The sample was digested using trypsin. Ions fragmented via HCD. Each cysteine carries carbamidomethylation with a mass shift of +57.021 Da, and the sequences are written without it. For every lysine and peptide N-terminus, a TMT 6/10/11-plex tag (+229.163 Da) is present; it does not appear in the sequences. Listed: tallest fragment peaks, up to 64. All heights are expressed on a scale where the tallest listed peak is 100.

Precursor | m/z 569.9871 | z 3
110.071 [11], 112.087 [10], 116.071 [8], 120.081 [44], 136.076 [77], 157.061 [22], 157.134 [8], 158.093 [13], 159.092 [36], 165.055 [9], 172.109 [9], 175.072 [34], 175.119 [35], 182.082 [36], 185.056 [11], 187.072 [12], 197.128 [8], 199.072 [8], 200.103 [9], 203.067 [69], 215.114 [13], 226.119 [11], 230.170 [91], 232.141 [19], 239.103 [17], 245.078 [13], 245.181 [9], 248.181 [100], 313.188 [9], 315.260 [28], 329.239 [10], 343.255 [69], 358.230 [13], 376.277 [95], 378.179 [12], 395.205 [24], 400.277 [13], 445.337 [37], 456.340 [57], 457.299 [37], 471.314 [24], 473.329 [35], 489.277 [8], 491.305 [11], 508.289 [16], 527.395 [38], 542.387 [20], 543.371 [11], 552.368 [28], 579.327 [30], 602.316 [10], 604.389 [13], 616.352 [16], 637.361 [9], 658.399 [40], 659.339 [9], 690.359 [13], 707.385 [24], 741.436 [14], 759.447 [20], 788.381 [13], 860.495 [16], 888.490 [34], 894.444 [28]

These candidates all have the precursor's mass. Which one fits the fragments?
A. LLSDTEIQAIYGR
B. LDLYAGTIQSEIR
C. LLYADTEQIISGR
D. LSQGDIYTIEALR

A
Matched b and y ion counts: 12 for A, 2 for B, 4 for C and 2 for D.

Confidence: 0.99
Marked peaks: y1 +R = 175.12; y2 +G = 232.14; y3 +Y = 395.21; y4 +I = 508.29; y5 +A = 579.33; y6 +Q = 707.39; b1 +L = 343.26; b2 +L = 456.34; b3 +S = 543.37; b4 +D = 658.40; b5 +T = 759.45; b6 +E = 888.49; y1-NH3 = 158.09; y2-NH3 = 215.11; y3-NH3 = 378.18; y6-NH3 = 690.36; b5-H2O = 741.44; a1 = 315.26; a6 = 860.50; IQA internal = 313.19; imm(R-NH3) = 112.09; imm(Y) = 136.08; tag ion = 230.17